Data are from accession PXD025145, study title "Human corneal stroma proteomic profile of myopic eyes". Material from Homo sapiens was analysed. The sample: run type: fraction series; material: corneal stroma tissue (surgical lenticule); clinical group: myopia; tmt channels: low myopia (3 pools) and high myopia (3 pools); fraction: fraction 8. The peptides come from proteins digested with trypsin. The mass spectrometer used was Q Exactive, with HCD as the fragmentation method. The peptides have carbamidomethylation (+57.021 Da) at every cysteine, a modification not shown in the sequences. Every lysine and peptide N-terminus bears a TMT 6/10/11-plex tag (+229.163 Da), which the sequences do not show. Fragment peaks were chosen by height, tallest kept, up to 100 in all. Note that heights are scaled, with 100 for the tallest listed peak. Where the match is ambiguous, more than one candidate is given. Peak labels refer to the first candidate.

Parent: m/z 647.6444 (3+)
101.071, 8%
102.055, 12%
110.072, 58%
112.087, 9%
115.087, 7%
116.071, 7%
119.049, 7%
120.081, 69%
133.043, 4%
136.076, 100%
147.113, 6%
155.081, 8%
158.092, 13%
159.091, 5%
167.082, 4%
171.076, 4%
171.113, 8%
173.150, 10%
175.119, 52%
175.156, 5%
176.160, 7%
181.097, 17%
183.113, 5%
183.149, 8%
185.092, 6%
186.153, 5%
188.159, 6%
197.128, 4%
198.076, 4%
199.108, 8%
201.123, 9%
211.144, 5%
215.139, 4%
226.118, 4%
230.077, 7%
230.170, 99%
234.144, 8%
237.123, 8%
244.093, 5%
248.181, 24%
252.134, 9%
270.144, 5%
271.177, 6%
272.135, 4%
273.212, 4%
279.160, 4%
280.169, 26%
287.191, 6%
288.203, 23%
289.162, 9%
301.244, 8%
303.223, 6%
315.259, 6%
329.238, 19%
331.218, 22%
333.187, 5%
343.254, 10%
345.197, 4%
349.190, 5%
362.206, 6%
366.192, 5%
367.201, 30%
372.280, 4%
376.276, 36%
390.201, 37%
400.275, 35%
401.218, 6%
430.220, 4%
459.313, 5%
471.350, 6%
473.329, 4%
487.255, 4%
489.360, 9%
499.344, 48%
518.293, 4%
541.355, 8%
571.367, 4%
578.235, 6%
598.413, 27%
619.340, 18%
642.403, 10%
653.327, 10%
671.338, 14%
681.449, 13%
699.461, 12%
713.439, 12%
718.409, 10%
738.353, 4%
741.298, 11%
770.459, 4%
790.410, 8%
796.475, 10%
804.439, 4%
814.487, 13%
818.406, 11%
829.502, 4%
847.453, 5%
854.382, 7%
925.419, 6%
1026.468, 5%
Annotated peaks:
175.119 y(1)
289.162 y(2)
578.235 y(4)
741.298 y(5)
854.382 y(6)
925.419 y(7)
1026.468 y(8)
390.201 b(1)
487.255 b(2)
671.338 b(4)
818.406 b(5)
158.092 y(1)-NH3
272.135 y(2)-NH3
653.327 b(4)-H2O
362.206 a(1)
790.410 a(5)
252.134 int PTA-H2O
270.144 int PTA
102.055 E immonium
112.087 R-NH3 immonium
120.081 F immonium
133.043 C(cam) immonium
136.076 Y immonium
230.170 tag ion
Ranked matches: {"CPPSFPTALYCENR": "very high"}
PTMs: only the fixed ones; Chemical formula: C82[13C]4H130N21[15N]O25S2